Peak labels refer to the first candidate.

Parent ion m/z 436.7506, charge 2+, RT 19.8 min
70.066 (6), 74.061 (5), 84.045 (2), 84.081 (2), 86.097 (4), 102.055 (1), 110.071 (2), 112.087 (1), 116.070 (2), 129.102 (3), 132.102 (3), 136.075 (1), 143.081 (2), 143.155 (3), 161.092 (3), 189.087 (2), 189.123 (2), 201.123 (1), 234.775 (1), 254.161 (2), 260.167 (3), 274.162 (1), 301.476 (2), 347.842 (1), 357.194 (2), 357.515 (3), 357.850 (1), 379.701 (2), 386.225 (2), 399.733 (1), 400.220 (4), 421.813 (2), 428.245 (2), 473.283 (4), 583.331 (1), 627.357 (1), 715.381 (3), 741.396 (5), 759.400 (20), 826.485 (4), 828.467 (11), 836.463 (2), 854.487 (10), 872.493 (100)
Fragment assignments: 70.066 -> immonium P; 74.061 -> a(1); 84.081 -> immonium K-NH3; 86.097 -> immonium L/I; 112.087 -> immonium R-NH3; 132.102 -> y(1); 161.092 -> a(2); 189.087 -> b(2); 189.123 -> y(2); 386.225 -> y(8)++; 400.220 -> y(5); 473.283 -> b(4); 627.357 -> b(6); 741.396 -> b(8); 872.493 -> p
First choice: TSRKPGGGL, 99%
Chemical formula: C36H65N13O12; Calculated monoisotopic mass: 871.4876 Da; Error: -1.1 ppm; Share of listed intensity explained: 61%; Backbone bonds with an ion: 6 of 8; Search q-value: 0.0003; Protein match: Inter-alpha-trypsin inhibitor heavy chain H4 (ITIH4, Q3T052); Residues: 634-642; Species: Bos taurus

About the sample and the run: Organism: Homo sapiens. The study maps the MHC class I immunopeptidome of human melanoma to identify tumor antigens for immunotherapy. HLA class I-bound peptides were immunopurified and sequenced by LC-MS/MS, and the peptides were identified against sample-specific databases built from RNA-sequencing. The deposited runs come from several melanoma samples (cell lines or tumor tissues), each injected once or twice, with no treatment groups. Conditions of this sample: extract: MHC class I immunoprecipitated peptides. Sample preparation did not include digestion with a protease. Tandem mass spectra were obtained on orbitrap.